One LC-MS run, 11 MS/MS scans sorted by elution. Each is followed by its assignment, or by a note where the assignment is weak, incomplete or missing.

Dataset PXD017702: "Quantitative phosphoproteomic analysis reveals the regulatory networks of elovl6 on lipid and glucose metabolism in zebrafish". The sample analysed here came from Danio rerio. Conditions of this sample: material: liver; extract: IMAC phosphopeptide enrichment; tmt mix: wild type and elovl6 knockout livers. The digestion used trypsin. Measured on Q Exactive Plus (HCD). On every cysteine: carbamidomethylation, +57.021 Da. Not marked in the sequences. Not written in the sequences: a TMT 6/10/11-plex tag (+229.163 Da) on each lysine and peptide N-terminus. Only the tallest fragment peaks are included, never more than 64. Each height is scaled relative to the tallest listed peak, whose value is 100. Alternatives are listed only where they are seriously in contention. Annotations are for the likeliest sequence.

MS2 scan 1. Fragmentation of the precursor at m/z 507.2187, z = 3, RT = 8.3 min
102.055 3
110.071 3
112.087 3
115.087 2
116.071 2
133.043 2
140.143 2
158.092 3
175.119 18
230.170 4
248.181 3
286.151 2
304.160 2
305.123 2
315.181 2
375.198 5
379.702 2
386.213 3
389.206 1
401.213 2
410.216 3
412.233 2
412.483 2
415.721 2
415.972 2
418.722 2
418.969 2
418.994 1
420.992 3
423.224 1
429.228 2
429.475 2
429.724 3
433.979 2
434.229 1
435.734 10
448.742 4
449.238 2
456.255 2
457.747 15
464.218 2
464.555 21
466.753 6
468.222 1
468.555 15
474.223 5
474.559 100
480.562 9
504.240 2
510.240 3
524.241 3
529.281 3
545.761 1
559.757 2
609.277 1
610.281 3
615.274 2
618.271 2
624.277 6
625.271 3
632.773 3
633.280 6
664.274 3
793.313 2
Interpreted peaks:
ion	m/z
imm. E	102.055
imm. R-NH3	112.087
imm. C(cam)	133.043
y1-NH3+	158.092
y1+	175.119
tag ion	230.170
y2-H2O+	286.151
y2+	304.160
b4-H3PO4++	315.181
y3+	375.198
b5-H3PO4++	379.702
parent-H3PO4+++	474.559
y4+	504.240
b7-H3PO4++	524.241
b8-H3PO4++	559.757
b9-H3PO4++	624.277
y5+	664.274
y6+	793.313
Suggested sequence: S[Phospho]SSRECEAER
Match probability: 55%
Other contenders: SS[Phospho]SRECEAER 25%; SSS[Phospho]RECEAER 20%
The fragments leave the site open.
Neutral mass: 1518.634 Da

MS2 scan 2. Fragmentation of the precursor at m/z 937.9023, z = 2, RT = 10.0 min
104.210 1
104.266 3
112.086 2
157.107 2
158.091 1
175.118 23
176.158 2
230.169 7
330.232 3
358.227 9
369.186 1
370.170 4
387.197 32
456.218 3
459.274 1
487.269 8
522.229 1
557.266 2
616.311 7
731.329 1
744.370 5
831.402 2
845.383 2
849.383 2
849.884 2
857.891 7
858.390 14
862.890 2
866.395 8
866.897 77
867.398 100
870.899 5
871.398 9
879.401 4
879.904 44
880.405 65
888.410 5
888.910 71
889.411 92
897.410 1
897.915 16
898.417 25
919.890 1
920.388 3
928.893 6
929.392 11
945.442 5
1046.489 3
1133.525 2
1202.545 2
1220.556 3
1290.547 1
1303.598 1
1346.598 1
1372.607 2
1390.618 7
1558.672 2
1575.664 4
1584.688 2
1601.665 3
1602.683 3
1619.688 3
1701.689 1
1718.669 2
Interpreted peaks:
ion	m/z
imm. R-NH3	112.086
y1-H2O+	157.107
y1-NH3+	158.091
y1+	175.118
tag ion	230.169
a1+	330.232
b1+	358.227
y3-H2O+	369.186
y3-NH3+	370.170
y3+	387.197
y4-H3PO4+	456.218
a2+	459.274
b2+	487.269
y5-H3PO4+	557.266
b3+	616.311
y7-H3PO4+	731.329
b4+	744.370
b5+	831.402
parent-H3PO4++	888.910
parent-H3PO4++ isotope	889.411
parent-H2O++	928.893
parent-NH3++	929.392
b6+	945.442
b7+	1046.489
b8+	1133.525
b9-H2O+	1202.545
b9+	1220.556
y12-H3PO4+	1290.547
b10-H2O+	1303.598
b11-H3PO4+	1390.618
Suggested sequence: QEEQSNTSSTS[Phospho]PDR
Match probability: 95%
Neutral mass: 1873.790 Da

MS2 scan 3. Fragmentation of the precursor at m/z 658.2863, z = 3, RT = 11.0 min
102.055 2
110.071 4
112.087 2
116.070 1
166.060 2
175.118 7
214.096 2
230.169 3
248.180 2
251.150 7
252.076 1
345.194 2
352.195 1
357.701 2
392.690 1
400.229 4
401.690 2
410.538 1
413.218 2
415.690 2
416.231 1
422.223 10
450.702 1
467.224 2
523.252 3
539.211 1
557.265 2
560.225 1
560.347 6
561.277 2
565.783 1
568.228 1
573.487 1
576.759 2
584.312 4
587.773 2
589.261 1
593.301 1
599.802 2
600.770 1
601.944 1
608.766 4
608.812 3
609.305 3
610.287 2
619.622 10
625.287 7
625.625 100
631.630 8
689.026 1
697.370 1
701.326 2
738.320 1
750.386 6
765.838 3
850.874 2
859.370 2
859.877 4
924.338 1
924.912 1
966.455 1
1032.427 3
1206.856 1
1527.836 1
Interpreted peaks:
ion	m/z
imm. E	102.055
imm. R-NH3	112.087
y1+	175.118
tag ion	230.169
b1+	345.194
y6++	357.701
y3+	400.229
y7-H2O++	413.218
b2+	416.231
y7++	422.223
y9++	523.252
y10++	587.773
parent-H3PO4+++	625.625
y6-NH3+	697.370
b5-H3PO4+	701.326
b12-H3PO4++	738.320
y14-H3PO4++	765.838
b14-H3PO4++	850.874
b8-H3PO4+	1032.427
Suggested sequence: DASES[Phospho]ESDESARPQR
Match probability: 55%
Other contenders: DAS[Phospho]ESESDESARPQR 40%
The fragments leave the site open.
Neutral mass: 1971.837 Da

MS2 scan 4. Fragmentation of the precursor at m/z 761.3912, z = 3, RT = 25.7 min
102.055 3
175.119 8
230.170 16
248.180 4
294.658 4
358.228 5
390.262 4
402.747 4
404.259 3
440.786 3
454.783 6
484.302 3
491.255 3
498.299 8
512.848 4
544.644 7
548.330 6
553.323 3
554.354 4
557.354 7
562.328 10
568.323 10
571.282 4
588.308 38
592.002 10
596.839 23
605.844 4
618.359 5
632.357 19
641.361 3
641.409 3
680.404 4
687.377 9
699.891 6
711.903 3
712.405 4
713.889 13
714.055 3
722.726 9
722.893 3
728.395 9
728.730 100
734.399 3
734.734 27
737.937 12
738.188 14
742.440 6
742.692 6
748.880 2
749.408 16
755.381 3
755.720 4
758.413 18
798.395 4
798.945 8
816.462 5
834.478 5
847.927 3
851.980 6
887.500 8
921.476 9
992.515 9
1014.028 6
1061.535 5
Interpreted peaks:
ion	m/z
y1+	175.119
tag ion	230.170
y6++	294.658
b3++	404.259
b4++	454.783
y5+	491.255
b5++	498.299
b6-H2O++	553.323
b6++	562.328
y6-NH3+	571.282
y6+	588.308
b7-H3PO4++	596.839
b8-H3PO4++	632.357
y7+	687.377
b9-H3PO4++	713.889
parent-H3PO4+++	728.730
b10-H3PO4++	749.408
parent-H2O+++	755.381
parent-NH3+++	755.720
y8+	758.413
b10++	798.395
b11-H3PO4++	798.945
b11++	847.927
y9+	921.476
y10+	992.515
y11-H3PO4+	1061.535
Suggested sequence: KGYTSQS[Phospho]AYAVPAGSTR
Match probability: 99%
Neutral mass: 2281.152 Da

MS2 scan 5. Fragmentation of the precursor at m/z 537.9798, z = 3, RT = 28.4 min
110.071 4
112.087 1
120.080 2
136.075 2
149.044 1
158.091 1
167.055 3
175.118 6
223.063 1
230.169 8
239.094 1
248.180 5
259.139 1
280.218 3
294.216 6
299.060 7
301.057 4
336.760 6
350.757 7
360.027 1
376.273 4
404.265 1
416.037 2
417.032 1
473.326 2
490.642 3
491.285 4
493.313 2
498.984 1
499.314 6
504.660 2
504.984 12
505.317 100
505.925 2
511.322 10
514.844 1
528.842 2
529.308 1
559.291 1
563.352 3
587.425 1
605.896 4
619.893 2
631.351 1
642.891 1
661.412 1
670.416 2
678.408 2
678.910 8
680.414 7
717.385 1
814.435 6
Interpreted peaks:
ion	m/z
imm. R-NH3	112.087
y1-NH3+	158.091
y1+	175.118
tag ion	230.169
y2-NH3+	259.139
b1++	294.216
b2++	350.757
parent-H3PO4+++	505.317
b6++	528.842
y5-H3PO4+	529.308
b7-H3PO4++	563.352
b1+	587.425
b8-H3PO4++	619.893
b9-H3PO4++	670.416
y7-H3PO4+	717.385
y8-H3PO4+	814.435
Suggested sequence: KLPSTAS[Phospho]ITR
Match probability: 95%
Neutral mass: 1610.918 Da

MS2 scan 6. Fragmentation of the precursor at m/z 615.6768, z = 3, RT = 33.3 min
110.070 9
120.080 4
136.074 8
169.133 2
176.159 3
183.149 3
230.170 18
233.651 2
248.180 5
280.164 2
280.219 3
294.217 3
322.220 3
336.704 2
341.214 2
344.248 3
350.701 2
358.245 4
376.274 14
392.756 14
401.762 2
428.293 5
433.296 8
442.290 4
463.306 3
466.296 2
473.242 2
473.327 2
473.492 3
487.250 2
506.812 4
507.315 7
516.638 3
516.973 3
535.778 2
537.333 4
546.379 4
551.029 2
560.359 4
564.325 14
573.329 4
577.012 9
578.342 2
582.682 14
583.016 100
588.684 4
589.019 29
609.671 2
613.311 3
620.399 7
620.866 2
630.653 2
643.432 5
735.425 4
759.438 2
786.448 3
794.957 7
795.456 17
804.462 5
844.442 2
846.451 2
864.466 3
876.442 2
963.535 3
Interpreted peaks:
ion	m/z
tag ion	230.170
b1++	294.217
b2++	358.245
y1+	376.274
b3-H3PO4++	392.756
b4-H3PO4++	442.290
b5-H3PO4++	506.812
y2+	507.315
b6-H3PO4++	564.325
parent-H3PO4+++	583.016
parent-H2O+++	609.671
b6++	613.311
y3+	620.399
b7-H3PO4++	620.866
y4+	735.425
y5-H2O+	846.451
y5+	864.466
y6+	963.535
Suggested sequence: KQS[Phospho]VEDIMK
Match probability: 99%
Neutral mass: 1844.009 Da

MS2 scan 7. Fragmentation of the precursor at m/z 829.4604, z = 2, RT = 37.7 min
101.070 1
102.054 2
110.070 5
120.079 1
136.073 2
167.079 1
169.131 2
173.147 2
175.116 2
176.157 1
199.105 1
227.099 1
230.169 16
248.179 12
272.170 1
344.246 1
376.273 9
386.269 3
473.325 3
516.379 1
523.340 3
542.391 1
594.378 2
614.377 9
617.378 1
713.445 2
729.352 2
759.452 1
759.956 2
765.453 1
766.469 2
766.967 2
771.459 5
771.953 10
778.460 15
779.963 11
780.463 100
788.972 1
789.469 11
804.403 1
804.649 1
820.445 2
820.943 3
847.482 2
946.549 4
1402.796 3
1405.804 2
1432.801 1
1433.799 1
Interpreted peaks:
ion	m/z
imm. F	120.079
tag ion	230.169
y1+	376.273
b1+	386.269
y2+	523.340
y3+	594.378
b3+	614.377
b4+	713.445
y5+	778.460
parent-H3PO4++	780.463
parent-H2O++	820.445
parent-NH3++	820.943
y6-H3PO4+	847.482
y7-H3PO4+	946.549
Suggested sequence: RIDVS[Phospho]PSAFK
Match probability: 99%
Neutral mass: 1656.906 Da

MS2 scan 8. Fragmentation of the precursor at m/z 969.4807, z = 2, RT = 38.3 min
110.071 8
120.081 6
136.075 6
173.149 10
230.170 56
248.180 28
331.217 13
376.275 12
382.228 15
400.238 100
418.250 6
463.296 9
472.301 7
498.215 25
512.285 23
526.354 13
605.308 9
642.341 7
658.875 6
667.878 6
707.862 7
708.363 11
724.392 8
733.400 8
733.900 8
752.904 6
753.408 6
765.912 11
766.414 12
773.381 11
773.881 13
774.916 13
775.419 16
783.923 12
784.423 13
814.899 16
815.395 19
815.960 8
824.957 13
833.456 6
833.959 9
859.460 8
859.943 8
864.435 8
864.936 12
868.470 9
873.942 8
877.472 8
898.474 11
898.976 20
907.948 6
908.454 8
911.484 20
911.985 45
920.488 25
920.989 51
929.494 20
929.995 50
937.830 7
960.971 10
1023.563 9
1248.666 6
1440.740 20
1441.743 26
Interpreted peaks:
ion	m/z
imm. Y	136.075
tag ion	230.170
b1+	331.217
b2-H3PO4+	400.238
b2+	498.215
internal PAK	526.354
b7++	642.341
b8-H3PO4++	658.875
b8++	707.862
b8++ isotope	708.363
b9-H3PO4++	724.392
b9++	773.381
b9++ isotope	773.881
b10-H3PO4++	774.916
b10-H3PO4++ isotope	775.419
b10-H2O++	814.899
b10-NH3++	815.395
b11-H2O++	864.435
b11-H2O++ isotope	864.936
b12-H2O++	907.948
b12-H2O++ isotope	908.454
parent-H3PO4++	920.488
parent-H3PO4++ isotope	920.989
parent-NH3++	960.971
b5+	1023.563
y11+	1440.740
y11+ isotope	1441.743
Suggested sequence: TS[Phospho]PAKPYMMTVSS
Match probability: 99%
Neutral mass: 1936.947 Da

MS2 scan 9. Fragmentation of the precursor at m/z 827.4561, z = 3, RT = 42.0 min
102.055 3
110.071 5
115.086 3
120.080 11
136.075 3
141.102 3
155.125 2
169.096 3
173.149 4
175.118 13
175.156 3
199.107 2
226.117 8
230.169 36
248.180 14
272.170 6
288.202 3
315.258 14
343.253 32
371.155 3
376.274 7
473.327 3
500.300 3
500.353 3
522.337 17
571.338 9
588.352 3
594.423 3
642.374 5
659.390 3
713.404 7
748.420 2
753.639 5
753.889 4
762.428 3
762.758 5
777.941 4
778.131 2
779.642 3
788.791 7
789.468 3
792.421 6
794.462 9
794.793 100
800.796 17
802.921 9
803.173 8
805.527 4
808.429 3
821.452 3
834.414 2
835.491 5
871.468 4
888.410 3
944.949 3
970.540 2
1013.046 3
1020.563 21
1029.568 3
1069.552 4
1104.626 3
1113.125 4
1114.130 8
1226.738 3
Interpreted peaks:
ion	m/z
imm. E	102.055
y1+	175.118
internal PT	199.107
tag ion	230.169
y2+	288.202
a1+	315.258
b1+	343.253
internal PTGD	371.155
y4+	500.353
y7++	522.337
b5+	713.404
parent-H3PO4+++	794.793
parent-H2O+++	821.452
y14-H3PO4++	835.491
b7+	871.468
b8+	970.540
y18-H3PO4++	1020.563
y18++	1069.552
b18-H3PO4++	1104.626
y9-H3PO4+	1226.738
Suggested sequence: LPTGDSAVSVNS[Phospho]GKEVILR
Match probability: 85%
Other contenders: LPTGDSAVS[Phospho]VNSGKEVILR 15%
The fragments leave the site open.
Neutral mass: 2479.346 Da

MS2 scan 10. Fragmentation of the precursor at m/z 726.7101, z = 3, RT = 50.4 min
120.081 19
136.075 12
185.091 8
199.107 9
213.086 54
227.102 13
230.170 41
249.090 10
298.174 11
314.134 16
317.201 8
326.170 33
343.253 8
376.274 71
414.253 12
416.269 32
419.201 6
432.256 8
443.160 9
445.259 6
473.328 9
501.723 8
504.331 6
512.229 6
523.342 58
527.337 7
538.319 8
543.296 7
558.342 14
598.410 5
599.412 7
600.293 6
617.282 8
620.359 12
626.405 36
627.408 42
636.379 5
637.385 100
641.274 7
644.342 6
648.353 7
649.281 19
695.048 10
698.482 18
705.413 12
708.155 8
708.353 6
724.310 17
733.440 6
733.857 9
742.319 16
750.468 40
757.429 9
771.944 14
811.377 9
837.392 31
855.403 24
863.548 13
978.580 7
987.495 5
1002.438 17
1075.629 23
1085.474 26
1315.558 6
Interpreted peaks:
ion	m/z
imm. F	120.081
internal PD-CO	185.091
internal TP	199.107
internal PD	213.086
tag ion	230.170
internal M[Oxidation]T	249.090
internal TPD	314.134
internal PDL	326.170
y1+	376.274
b2-H3PO4+	414.253
b2+	512.229
y2+	523.342
y7++	538.319
b3-H3PO4+	543.296
y3-NH3+	620.359
y3+	637.385
b3+	641.274
b4-H3PO4+	644.342
b4-H2O+	724.310
y4-NH3+	733.440
b4+	742.319
y4+	750.468
b5-H3PO4+	757.429
b5-H2O+	837.392
b5+	855.403
y5+	863.548
y6+	978.580
b6+	1002.438
y7+	1075.629
b7-H2O+	1085.474
b9+	1315.558
Suggested sequence: TT[Phospho]ETLM[Oxidation]TPDLLNFK
Match probability: 60%
Other contenders: T[Phospho]TETLM[Oxidation]TPDLLNFK 35%
The fragments leave the site open.
Neutral mass: 2177.108 Da

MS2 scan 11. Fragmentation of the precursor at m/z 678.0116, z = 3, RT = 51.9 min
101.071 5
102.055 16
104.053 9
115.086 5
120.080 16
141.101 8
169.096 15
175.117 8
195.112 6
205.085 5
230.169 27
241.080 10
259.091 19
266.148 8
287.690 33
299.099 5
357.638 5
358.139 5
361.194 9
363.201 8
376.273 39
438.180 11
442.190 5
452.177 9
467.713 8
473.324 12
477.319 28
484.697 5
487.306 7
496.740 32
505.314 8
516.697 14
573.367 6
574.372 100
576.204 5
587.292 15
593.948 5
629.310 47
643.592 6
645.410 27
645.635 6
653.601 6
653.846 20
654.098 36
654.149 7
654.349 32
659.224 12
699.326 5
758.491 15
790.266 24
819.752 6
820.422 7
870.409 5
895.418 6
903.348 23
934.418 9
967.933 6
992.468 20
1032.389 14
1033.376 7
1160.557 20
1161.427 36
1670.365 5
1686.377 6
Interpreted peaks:
ion	m/z
imm. E	102.055
imm. M	104.053
tag ion	230.169
y3++	287.690
y1+	376.273
y2+	477.319
y3+	574.372
y4+	645.410
b3+	659.224
y5+	758.491
b4+	790.266
b5+	903.348
b6-H3PO4+	934.418
b6+	1032.389
b7+	1161.427
Suggested sequence: DS[Phospho]M[Oxidation]MIEEILAPTK
Match probability: 90%
Other contenders: DS[Phospho]MM[Oxidation]IEEILAPTK 10%
The fragments leave the site open.
Neutral mass: 2031.013 Da